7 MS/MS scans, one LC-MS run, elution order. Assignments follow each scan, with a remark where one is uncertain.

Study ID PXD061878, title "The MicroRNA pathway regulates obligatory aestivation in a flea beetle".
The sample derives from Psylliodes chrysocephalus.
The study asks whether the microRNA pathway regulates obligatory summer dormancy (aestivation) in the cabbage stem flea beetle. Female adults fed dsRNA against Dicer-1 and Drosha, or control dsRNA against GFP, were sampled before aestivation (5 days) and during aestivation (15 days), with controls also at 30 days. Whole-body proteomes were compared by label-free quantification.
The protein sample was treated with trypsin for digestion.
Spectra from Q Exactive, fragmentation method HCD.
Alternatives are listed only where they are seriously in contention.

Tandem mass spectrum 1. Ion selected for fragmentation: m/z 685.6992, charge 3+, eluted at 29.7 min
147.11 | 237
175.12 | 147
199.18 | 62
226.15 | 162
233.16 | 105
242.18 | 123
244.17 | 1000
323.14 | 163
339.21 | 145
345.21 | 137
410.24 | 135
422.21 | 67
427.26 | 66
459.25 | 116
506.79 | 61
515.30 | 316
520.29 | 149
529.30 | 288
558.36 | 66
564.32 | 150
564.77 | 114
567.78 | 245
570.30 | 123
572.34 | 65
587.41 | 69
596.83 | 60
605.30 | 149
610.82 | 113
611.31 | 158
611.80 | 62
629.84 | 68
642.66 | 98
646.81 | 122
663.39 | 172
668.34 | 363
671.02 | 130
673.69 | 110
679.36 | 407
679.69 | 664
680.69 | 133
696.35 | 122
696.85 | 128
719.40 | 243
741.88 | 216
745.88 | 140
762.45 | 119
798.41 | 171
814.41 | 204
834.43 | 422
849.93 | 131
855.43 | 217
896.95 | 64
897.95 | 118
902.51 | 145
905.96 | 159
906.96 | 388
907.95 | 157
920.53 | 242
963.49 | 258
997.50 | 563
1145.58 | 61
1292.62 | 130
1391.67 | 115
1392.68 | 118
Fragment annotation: 147.11 -> y1, 244.17 -> y2, 345.21 -> y3, 459.25 -> y4, 572.34 -> y5, 719.40 -> y6, 834.43 -> y7, 997.50 -> y8, 567.78 -> y9++, 1292.62 -> y11, 646.81 -> y11++, 1391.67 -> y12, 696.35 -> y12++, 745.88 -> y13++, 814.41 -> y14++, 849.93 -> y15++, 906.96 -> y16++, 963.49 -> y17++, 642.66 -> y17+++, 242.18 -> b2, 427.26 -> b4, 564.32 -> b5, 663.39 -> b6, 762.45 -> b7, 920.53 -> b9, 529.30 -> b10++, 610.82 -> b11++, 668.34 -> b12++, 741.88 -> b13++, 798.41 -> b14++, 855.43 -> b15++, 905.96 -> b16++, 226.15 -> y2-H2O, 897.95 -> y16-H2O++, 339.21 -> b3-NH3, 410.24 -> b4-NH3, 902.51 -> b9-H2O, 520.29 -> b10-H2O++, 896.95 -> b16-H2O++, 679.36 -> precursor-H2O+++, 679.69 -> precursor-NH3+++, 323.14 -> internal NAH, 422.21 -> internal NAHV, 696.85 -> y12++ 13C, 1392.68 -> y12 13C
Best candidate: KLNAHVVASHYDFLNTPK via the M+1 peak (confident, 99%)

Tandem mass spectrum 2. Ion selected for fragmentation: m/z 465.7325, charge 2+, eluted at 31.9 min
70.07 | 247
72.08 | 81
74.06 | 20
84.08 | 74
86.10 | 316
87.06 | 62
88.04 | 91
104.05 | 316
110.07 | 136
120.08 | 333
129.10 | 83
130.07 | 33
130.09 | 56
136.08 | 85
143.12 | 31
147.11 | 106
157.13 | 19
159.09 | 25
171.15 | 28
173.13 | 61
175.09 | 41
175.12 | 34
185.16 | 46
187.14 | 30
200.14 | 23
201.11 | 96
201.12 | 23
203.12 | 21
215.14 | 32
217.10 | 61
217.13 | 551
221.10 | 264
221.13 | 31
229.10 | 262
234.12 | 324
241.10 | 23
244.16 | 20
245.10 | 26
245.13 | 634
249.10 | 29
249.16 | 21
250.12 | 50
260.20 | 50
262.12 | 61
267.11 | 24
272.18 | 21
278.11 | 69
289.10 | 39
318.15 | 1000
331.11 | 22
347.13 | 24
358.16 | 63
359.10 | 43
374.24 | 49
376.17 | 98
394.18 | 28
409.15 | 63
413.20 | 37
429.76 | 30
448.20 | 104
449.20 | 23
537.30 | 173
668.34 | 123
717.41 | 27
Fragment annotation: 147.11 -> y1, 260.20 -> y2, 374.24 -> y3, 537.30 -> y4, 668.34 -> y5, 262.12 -> b2, 129.10 -> y1-H2O, 130.09 -> y1-NH3, 87.06 -> a1, 234.12 -> a2, 409.15 -> internal MYN, 84.08 -> imm K-NH3, 86.10 -> imm L/I, 104.05 -> imm M, 120.08 -> imm F, 136.08 -> imm Y
Best candidate: NFMYNLK via the M+1 peak (leaning, 80%)

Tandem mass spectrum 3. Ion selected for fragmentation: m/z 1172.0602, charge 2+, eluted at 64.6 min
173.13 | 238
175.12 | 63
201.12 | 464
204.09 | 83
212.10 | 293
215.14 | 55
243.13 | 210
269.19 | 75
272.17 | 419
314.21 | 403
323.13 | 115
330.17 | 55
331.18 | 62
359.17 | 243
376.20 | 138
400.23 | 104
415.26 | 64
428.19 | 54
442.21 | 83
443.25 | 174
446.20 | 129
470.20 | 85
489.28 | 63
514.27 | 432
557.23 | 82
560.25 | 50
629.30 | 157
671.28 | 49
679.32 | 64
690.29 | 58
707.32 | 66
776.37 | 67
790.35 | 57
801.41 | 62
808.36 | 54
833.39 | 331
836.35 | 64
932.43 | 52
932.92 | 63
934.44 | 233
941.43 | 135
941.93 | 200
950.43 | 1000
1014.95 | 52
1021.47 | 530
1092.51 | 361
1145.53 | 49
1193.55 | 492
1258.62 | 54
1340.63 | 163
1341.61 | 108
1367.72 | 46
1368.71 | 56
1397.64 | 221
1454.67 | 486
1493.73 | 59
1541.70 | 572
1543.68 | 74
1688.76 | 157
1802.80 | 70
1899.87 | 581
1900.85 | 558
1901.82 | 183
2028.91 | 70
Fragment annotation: 175.12 -> y1, 272.17 -> y2, 400.23 -> y3, 514.27 -> y4, 629.30 -> y5, 776.37 -> y6, 833.39 -> y7, 934.44 -> y8, 1021.47 -> y9, 1092.51 -> y10, 1193.55 -> y11, 1340.63 -> y12, 1397.64 -> y13, 1454.67 -> y14, 1541.70 -> y15, 1688.76 -> y16, 1802.80 -> y17, 1899.87 -> y18, 950.43 -> y18++, 2028.91 -> y19, 1014.95 -> y19++, 201.12 -> b2, 314.21 -> b3, 443.25 -> b4, 801.41 -> b7, 941.43 -> y18-H2O++, 941.93 -> y18-NH3++, 173.13 -> a2, 415.26 -> a4, 212.10 -> internal PN, 215.14 -> internal IE-CO, 243.13 -> internal IE, 359.17 -> internal PNF, 446.20 -> internal PNFS, 560.25 -> internal PNFSGG
Best candidate: SLIEPNFSGGFTASTGFDNQPR via the M+1 peak (confident, 99%)

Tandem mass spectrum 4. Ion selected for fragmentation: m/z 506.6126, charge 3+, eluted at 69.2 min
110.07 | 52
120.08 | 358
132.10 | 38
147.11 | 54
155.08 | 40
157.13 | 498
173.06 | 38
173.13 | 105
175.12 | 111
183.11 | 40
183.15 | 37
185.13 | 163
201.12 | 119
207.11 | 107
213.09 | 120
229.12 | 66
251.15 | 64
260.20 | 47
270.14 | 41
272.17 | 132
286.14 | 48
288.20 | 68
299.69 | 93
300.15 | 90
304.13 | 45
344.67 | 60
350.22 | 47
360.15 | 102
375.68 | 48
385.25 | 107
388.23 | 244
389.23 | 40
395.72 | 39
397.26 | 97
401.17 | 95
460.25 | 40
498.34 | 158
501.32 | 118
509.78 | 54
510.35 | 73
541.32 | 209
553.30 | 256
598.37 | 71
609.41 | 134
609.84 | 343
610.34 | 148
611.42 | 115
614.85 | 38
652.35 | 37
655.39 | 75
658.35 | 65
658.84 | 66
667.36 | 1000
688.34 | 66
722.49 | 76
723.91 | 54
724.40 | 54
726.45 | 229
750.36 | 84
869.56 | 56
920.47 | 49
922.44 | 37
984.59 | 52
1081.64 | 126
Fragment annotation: 175.12 -> y1, 388.23 -> y4, 501.32 -> y5, 598.37 -> y6, 299.69 -> y6++, 655.39 -> y7, 509.78 -> y10++, 553.30 -> y11++, 609.84 -> y12++, 667.36 -> y13++, 185.13 -> b2, 300.15 -> b3, 750.36 -> b7, 920.47 -> b9, 658.35 -> y13-H2O++, 658.84 -> y13-NH3++, 157.13 -> a2, 155.08 -> internal GP, 173.13 -> internal LS-CO, 183.11 -> internal LS-H2O, 201.12 -> internal LS, 229.12 -> internal LD
Best candidate: ALDLSVEIGPLGGVR and a sodium ion in place of a proton (+21.982 Da), position not fixed by the fragments (fairly confident, 90%)

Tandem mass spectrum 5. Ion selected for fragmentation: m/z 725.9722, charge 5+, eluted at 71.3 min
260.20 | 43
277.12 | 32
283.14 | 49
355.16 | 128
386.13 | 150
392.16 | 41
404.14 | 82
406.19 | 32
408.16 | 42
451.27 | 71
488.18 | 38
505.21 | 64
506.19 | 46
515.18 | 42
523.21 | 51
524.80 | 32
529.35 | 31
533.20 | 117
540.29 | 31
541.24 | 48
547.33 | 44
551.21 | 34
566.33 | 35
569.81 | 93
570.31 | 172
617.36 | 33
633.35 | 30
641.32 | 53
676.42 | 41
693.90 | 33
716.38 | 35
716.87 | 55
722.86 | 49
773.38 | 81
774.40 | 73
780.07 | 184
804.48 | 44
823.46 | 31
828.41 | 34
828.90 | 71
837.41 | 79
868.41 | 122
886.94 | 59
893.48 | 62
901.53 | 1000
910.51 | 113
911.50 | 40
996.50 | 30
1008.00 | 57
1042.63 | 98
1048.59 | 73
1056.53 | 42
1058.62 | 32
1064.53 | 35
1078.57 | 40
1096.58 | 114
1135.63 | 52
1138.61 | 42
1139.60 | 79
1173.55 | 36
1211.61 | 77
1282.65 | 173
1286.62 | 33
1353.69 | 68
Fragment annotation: 406.19 -> y4, 868.41 -> y8, 996.50 -> y9, 641.32 -> y12++, 722.86 -> y13++, 773.38 -> y14++, 837.41 -> y15++, 886.94 -> y16++, 1008.00 -> y18++, 1064.53 -> y19++, 780.07 -> y21+++, 617.36 -> b5, 893.48 -> b7, 1056.53 -> b8, 1286.62 -> b10, 828.41 -> y15-H2O++, 828.90 -> y15-NH3++, 566.33 -> internal PLLNQ
Best candidate: IKDFIFEYTEPLLNQVQTYDAVKPHIDSDGK via the M+2 peak (fairly confident, 90%)

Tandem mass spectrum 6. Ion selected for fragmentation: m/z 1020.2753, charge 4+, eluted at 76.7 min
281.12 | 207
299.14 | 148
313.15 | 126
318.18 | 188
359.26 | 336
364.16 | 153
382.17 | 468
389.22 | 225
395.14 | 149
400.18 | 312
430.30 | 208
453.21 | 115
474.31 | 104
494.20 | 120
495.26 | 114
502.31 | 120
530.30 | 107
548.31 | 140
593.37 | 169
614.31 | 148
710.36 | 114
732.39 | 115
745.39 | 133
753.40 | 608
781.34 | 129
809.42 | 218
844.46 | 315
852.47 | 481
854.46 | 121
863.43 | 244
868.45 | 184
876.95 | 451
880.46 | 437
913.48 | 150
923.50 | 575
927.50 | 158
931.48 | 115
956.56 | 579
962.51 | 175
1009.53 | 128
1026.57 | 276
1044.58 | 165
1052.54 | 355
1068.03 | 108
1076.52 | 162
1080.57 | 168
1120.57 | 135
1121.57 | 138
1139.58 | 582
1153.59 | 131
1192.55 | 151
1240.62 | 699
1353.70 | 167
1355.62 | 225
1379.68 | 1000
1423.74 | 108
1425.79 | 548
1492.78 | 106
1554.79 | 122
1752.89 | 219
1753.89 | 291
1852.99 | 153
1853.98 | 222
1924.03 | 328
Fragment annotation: 359.26 -> y3, 430.30 -> y4, 593.37 -> y5, 753.40 -> y6, 852.47 -> y7, 923.50 -> y8, 1052.54 -> y9, 1139.58 -> y10, 1240.62 -> y11, 1353.70 -> y12, 1554.79 -> y15, 1752.89 -> y17, 876.95 -> y17++, 1076.52 -> y21++, 1153.59 -> y33+++, 318.18 -> b3, 389.22 -> b4, 502.31 -> b5, 745.39 -> b7, 844.46 -> b8, 931.48 -> b9, 1044.58 -> b10, 1852.99 -> b17, 1924.03 -> b18, 962.51 -> b18++, 1121.57 -> y10-H2O, 1068.03 -> y21-NH3++, 913.48 -> b9-H2O, 1026.57 -> b10-H2O, 868.45 -> b16-H2O++, 474.31 -> a5, 281.12 -> internal PNS-H2O, 299.14 -> internal PNS, 313.15 -> internal PTGG, 395.14 -> internal C(+57.02)YA, 400.18 -> internal PNST, 494.20 -> internal AVC(+57.02)Y, 1753.89 -> y17 13C
Best candidate: FGIALDQVSIKPSYSFVAPNSTPTGGSLTSEAVC(+57.02)YAVIK via the M+3 peak (fairly confident, 95%)

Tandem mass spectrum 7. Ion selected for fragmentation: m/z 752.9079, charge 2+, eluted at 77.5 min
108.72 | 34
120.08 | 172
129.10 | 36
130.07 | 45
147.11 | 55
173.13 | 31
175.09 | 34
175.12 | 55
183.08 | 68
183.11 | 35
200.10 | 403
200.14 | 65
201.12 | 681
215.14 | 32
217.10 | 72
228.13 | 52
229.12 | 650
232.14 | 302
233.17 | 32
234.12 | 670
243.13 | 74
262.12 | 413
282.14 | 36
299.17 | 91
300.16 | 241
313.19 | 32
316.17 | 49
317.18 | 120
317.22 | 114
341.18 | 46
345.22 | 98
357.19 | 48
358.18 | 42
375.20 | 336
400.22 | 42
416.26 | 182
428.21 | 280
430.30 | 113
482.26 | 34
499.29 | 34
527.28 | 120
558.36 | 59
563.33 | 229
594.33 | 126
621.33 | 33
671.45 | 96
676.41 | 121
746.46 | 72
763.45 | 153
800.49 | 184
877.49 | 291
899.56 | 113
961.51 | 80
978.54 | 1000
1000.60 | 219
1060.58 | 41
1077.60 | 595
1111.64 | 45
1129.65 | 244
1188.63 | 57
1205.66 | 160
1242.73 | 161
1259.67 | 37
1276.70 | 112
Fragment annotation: 175.12 -> y1, 232.14 -> y2, 345.22 -> y3, 416.26 -> y4, 563.33 -> y5, 676.41 -> y6, 763.45 -> y7, 877.49 -> y8, 978.54 -> y9, 1077.60 -> y10, 1205.66 -> y11, 1276.70 -> y12, 229.12 -> b2, 300.16 -> b3, 428.21 -> b4, 527.28 -> b5, 961.51 -> y9-NH3, 1060.58 -> y10-NH3, 1188.63 -> y11-NH3, 594.33 -> y11-H2O++, 1259.67 -> y12-NH3, 282.14 -> b3-H2O, 201.12 -> a2, 400.22 -> a4, 499.29 -> a5, 200.10 -> internal AQ, 228.13 -> internal QV, 299.17 -> internal AQV, 313.19 -> internal IAQ, 120.08 -> imm F
Best candidate: DIAQVTNSLFALGR (leaning, 75%)